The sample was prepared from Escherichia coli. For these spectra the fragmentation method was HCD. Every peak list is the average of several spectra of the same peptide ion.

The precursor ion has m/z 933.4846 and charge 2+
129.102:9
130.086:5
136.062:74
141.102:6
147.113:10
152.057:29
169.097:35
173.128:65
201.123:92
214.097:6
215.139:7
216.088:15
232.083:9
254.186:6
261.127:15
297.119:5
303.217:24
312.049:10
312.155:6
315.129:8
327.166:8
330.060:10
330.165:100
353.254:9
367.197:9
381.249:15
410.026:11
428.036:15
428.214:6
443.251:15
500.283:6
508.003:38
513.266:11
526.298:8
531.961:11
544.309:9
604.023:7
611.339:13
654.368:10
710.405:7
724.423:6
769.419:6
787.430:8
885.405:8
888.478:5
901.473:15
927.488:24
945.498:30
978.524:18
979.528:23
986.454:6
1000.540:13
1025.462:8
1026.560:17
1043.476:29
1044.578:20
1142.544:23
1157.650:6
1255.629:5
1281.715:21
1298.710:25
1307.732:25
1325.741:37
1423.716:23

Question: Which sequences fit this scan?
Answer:
- SLELPAIVGTGSVT(+79.97)SQVK	0.85
- SLELPAIVGTGS(+79.97)VTSQVK	0.10

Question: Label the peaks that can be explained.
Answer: 330.165 -> b3 | 201.123 -> b2 | 173.128 -> a2 | 1325.741 -> y14-H3PO4 | 169.097 -> int. PA | 945.498 -> y10-H3PO4 | 1043.476 -> y10 | 1142.544 -> y11 | 1423.716 -> y14 | 381.249 -> int. PAIV | 443.251 -> b4 | 611.339 -> b6 | 147.113 -> y1 | 544.309 -> y5-H3PO4 | 129.102 -> y1-H2O | 787.430 -> y8-H3PO4 | 885.405 -> y8 | 1025.462 -> y10-H2O | 312.155 -> b3-H2O | 724.423 -> b7 | 141.102 -> int. PA-CO | 1157.650 -> y12-H3PO4 | 986.454 -> y9 | 130.086 -> y1-NH3 | 1255.629 -> y12 | 888.478 -> y9-H3PO4

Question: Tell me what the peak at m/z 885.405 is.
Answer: m/z 885.405 is y8: the last 8 residues (GSVTSQVK), charge 1+.

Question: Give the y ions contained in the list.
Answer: y1, y8, y9, y10, y11, y12 and y14.

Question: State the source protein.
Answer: Phosphoenolpyruvate-protein phosphotransferase (ptsI, P08839), residues 196 to 213.

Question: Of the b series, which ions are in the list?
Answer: b2, b3, b4, b6 and b7.